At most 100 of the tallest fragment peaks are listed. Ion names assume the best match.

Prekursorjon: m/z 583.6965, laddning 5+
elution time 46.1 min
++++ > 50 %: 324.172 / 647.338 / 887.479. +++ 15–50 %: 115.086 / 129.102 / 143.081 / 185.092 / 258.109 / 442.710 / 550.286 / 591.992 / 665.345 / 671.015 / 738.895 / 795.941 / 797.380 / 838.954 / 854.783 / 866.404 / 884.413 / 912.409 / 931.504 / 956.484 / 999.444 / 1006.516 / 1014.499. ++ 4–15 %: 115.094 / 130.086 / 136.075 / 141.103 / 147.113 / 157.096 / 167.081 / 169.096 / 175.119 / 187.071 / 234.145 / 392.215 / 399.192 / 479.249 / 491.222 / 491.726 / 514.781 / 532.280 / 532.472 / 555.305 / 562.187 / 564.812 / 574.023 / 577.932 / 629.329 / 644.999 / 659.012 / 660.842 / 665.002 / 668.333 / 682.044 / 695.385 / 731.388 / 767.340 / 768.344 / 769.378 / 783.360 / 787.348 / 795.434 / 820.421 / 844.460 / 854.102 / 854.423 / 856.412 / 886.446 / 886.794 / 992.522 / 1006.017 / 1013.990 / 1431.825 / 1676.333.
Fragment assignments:
  115.086 a2
  129.102 y1-18
  130.086 y1-17
  141.103 internal PA-28
  143.081 b2
  147.113 y1
  157.096 internal PS-28
  167.081 internal PS-18
  169.096 internal PA
  185.092 internal PS
  187.071 internal AD
  234.145 y2
  258.109 b3
  324.172 y7^2
  392.215 y4
  479.249 y5
  532.280 y6-18
  550.286 y6
  591.992 y17^3
  629.329 y7-18
  647.338 y7
  668.333 internal PTRPSE
  695.385 y13^2
  738.895 y14^2
  795.434 y15^2
  795.941 y15^2 M+1
  820.421 y23^3
  838.954 y16^2
  854.102 y24^3
  886.446 y25^3
  887.479 y17^2
First choice: AADPTRPSEESPSLSFRPDKVPASSASK, 0.99
Mods: none
Formula: C124H200N36O45
Theoretical neutral mass: 2913.4468 Da
Mass error: -0.2 ppm
From protein: C-5 cytosine-specific DNA methylase superfamily protein (TGME49_243610, S8GF75)
Precursor neutral mass: 2913.446 Da
Order not fixed by the main ion series: R6-S11, F16-V21, S25-A26

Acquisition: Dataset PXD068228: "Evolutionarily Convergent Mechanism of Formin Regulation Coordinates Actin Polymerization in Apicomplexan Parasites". The biological source of the sample is Toxoplasma gondii ME49. Conditions of this sample: strain: ME49; extract: in-gel tryptic digest. Enzyme used for proteolysis: trypsin. Spectra were acquired on Orbitrap Eclipse.